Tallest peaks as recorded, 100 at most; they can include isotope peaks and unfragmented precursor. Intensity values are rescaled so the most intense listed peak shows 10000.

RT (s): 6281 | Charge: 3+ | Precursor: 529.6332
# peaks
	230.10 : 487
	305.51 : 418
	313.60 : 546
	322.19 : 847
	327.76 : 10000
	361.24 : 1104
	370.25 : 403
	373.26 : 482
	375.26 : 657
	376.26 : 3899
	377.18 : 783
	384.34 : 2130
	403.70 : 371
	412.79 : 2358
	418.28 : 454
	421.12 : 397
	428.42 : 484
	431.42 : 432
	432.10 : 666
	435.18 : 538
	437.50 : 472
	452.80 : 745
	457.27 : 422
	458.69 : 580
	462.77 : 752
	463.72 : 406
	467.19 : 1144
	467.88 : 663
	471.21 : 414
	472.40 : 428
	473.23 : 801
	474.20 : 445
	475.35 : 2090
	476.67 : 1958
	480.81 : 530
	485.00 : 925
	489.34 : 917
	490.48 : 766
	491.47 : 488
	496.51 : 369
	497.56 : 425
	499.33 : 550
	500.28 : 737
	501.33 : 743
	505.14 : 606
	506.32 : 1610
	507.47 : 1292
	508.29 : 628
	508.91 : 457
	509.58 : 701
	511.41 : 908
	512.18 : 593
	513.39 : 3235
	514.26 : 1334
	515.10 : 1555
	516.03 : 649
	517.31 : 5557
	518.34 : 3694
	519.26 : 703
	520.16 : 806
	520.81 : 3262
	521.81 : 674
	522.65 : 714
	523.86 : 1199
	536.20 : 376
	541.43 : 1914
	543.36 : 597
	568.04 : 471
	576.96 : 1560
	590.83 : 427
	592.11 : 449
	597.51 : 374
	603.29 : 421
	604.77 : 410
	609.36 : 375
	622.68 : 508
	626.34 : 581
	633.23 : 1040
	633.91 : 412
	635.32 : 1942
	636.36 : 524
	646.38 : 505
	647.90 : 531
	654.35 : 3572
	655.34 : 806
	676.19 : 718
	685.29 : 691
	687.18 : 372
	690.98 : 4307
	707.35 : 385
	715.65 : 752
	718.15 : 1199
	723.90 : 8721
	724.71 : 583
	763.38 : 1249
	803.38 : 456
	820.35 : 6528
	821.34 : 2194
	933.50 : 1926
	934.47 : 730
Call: [TMT6plex]-STVHLGQEAIFR (99%)
Formula: C68[13C]4H116N19[15N]O20; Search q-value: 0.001; Protein: Alpha-1B-glycoprotein (A1bg, Q19LI2); Position in protein: 429-440
Marked peaks: y2 at 322.19, y3 at 435.18, y4 at 506.32, y5 at 635.32, y6 at 763.38, y7 at 820.35, y8 at 933.50, y8++ at 467.19, b2 at 418.28, b3 at 517.31, b4 at 654.35, b4++ at 327.76, b5++ at 384.34, b6++ at 412.79, b7++ at 476.67, b8++ at 541.43, b9++ at 576.96, b10++ at 633.23, a3 at 489.34, p-H2O+++ at 523.86, b4 13C at 655.34, y7 13C at 821.34

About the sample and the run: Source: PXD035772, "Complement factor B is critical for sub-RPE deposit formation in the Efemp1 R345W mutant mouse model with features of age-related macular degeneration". This sample is of Mus musculus origin. The sample was digested using trypsin. Note that the data were acquired on Orbitrap Fusion Lumos with CID fragmentation. The fragment scans are low resolution (about ±0.5 m/z).